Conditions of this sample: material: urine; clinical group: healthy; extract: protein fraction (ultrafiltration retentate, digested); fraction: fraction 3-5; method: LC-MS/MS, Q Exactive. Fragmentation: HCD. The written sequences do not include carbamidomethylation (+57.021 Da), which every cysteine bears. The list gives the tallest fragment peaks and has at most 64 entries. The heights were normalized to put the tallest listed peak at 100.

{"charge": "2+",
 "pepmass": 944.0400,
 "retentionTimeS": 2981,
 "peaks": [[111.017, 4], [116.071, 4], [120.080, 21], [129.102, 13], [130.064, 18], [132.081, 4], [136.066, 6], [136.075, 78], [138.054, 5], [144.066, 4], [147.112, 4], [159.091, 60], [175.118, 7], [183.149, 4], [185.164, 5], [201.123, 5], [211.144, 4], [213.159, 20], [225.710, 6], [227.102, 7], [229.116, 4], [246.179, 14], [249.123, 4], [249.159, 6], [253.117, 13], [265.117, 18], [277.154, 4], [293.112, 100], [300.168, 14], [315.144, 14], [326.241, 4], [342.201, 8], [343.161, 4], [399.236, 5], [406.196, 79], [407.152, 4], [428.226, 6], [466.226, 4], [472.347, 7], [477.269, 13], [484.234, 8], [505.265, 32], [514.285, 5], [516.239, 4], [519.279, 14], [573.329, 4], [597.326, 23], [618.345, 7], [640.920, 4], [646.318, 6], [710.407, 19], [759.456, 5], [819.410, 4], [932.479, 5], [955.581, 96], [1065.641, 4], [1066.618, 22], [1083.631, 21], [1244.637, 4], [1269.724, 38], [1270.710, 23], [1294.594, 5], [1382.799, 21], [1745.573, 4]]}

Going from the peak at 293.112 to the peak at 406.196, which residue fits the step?
Peak-to-peak difference 113.084; matches leucine or isoleucine (L/I), residue mass 113.084.

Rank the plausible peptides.
- YEIVLWQPVTADLIVK (confidence 99%)

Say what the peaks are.
129.102 = y1-H2O | 136.075 = imm. Y | 147.112 = y1 | 159.091 = imm. W | 185.164 = internal IV-CO | 201.123 = internal VT | 213.159 = internal IV | 229.116 = internal DL | 246.179 = y2 | 265.117 = a2 | 293.112 = b2 | 300.168 = internal LW | 315.144 = internal WQ | 326.241 = internal IVL | 342.201 = internal EIV | 399.236 = internal VLW | 406.196 = b3 | 428.226 = internal LWQ | 472.347 = y4 | 477.269 = a4 | 484.234 = internal PVTAD | 505.265 = b4 | 597.326 = internal PVTADL | 618.345 = b5 | 759.456 = y7 | 932.479 = b7 | 955.581 = y9 | 1065.641 = y10-H2O | 1066.618 = y10-NH3 | 1083.631 = y10 | 1269.724 = y11 | 1382.799 = y12

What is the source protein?
Carboxypeptidase B2 (CPB2, Q96IY4), residues 49 to 64.

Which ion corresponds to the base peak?
The signal at m/z 293.112 corresponds to b2, namely the first 2 residues (YE), charge 1+.